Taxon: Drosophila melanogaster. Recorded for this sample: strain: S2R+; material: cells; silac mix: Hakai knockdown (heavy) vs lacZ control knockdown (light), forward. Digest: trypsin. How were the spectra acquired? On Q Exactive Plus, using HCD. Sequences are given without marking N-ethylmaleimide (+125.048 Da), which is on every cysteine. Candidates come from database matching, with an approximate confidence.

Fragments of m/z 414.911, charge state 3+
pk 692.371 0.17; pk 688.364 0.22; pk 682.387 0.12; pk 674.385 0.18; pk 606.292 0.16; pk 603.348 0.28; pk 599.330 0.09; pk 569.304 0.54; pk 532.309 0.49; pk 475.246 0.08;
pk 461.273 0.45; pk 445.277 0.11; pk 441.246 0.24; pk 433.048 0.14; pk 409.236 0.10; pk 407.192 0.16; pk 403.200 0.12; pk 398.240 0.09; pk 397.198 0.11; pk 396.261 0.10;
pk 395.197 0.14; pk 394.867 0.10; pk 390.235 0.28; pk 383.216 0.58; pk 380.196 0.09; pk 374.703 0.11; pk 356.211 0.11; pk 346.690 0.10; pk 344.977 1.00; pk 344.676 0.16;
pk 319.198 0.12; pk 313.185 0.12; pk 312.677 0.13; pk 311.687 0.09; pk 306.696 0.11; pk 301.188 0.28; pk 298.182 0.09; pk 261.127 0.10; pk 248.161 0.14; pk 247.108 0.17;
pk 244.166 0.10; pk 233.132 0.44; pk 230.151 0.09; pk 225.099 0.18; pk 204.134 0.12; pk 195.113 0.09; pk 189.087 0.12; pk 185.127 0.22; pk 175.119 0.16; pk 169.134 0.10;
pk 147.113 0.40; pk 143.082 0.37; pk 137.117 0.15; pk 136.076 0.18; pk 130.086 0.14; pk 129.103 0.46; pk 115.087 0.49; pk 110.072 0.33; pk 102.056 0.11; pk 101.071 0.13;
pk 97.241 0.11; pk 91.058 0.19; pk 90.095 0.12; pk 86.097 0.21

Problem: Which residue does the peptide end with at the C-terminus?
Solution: Lysine, i.e. K.

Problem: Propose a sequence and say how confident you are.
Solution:
- KKQPSAAAAAATK (prob. 99%)

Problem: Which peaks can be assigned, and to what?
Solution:
imm(Q) 101.071
b2(2+) 129.103
y1-NH3 130.086
y1 147.113
y2-H2O 230.151
y2 248.161
y3-H2O 301.188
b6-H2O(2+) 311.687
y3 319.198
b7(2+) 356.211
b8-NH3(2+) 383.216
y4 390.235
parent-NH3(3+) 409.236
int KQPS 441.246
y5 461.273
y6 532.309
y7 603.348
y8 674.385

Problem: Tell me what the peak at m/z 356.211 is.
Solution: The peak at m/z 356.211 is b7(2+): the first 7 residues (KKQPSAA), charge 2+.

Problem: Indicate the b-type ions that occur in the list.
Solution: b2 and b7.

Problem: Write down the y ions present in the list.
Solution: y1, y2, y3, y4, y5, y6, y7 and y8.

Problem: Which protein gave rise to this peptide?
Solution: LD07162p (vig, Q9V426), residues 40 to 52.